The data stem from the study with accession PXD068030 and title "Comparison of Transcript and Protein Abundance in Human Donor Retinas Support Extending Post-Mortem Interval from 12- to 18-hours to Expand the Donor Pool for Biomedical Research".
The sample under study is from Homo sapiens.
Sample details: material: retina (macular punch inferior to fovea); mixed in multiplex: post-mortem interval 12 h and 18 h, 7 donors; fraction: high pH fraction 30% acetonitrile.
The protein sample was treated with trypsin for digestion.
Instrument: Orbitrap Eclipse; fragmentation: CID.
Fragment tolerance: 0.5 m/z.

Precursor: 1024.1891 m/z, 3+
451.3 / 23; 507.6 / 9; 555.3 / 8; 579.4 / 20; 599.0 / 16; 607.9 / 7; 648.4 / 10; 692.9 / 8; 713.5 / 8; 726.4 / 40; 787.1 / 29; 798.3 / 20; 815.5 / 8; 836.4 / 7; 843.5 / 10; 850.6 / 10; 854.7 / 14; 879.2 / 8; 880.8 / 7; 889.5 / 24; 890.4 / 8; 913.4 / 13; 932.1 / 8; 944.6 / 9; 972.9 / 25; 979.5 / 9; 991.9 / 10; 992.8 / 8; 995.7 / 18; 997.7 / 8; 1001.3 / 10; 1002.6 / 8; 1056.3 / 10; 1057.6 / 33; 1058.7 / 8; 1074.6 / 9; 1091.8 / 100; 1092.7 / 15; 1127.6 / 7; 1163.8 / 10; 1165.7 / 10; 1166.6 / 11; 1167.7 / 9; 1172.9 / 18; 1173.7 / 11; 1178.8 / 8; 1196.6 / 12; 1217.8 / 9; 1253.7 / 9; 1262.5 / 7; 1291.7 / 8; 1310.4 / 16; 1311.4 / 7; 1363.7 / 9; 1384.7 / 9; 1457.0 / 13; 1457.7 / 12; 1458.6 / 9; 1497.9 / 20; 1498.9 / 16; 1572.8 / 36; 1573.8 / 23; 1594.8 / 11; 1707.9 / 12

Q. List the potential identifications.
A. [+304.2071]-LSNPLDIC[+57.0215]YDVLC[+57.0215]ENAYFQK[+304.2071], 99%

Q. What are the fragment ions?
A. 451.3 (y1) | 579.4 (y2) | 726.4 (y3) | 889.5 (y4) | 1074.6 (y6) | 944.6 (b6) | 1057.6 (b7) | 1594.8 (b11) | 798.3 (b11²⁺) | 1707.9 (b12) | 854.7 (b12²⁺) | 1056.3 (b15²⁺) | 1091.8 (b16²⁺) | 1217.8 (b8 or y17-H2O²⁺) | 1363.7 (y8 or b9-NH3) | 890.4 (y4 isotope) | 1058.7 (b7 isotope)

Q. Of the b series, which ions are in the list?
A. b6, b7, b11, b12, b15 and b16.

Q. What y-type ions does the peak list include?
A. y1, y2, y3, y4 and y6.

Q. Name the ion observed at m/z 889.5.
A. Assignment for m/z 889.5: y4, i.e. the last 4 residues (YFQK), charge 1+.